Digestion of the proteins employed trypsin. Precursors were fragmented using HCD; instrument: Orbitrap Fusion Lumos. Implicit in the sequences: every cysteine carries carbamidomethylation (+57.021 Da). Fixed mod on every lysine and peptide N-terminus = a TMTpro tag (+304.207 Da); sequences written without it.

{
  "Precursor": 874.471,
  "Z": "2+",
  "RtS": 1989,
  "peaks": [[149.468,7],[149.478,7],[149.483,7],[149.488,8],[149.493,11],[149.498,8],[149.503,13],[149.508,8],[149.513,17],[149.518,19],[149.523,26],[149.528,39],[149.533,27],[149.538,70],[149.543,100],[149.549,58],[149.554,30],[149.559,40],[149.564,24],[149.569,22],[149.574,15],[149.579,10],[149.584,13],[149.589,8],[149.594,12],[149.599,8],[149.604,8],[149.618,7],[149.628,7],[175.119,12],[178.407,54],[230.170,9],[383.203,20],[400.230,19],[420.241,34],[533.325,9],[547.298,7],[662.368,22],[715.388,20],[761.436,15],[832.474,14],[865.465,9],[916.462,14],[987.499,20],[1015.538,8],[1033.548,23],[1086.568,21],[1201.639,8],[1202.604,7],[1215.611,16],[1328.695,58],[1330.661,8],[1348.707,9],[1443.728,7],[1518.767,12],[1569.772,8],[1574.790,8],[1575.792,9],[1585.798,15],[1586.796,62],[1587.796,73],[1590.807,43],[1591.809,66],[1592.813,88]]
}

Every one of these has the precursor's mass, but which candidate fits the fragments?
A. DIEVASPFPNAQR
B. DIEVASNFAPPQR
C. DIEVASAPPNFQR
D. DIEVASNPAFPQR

Answer: D
Matching b and y ions: 11 for A, 15 for B, 11 for C and 17 for D.

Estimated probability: 0.99
Peak annotations:
- y1, 175.119
- y3, 400.230
- y4, 547.298
- y6, 715.388
- y8, 916.462
- y9, 987.499
- y10, 1086.568
- y11, 1215.611
- y12, 1328.695
- b1, 420.241
- b2, 533.325
- b3, 662.368
- b4, 761.436
- b5, 832.474
- b7, 1033.548
- b9, 1201.639
- b10, 1348.707
- y3-NH3, 383.203
- b7-H2O, 1015.538
- parent-H2O(2+), 865.465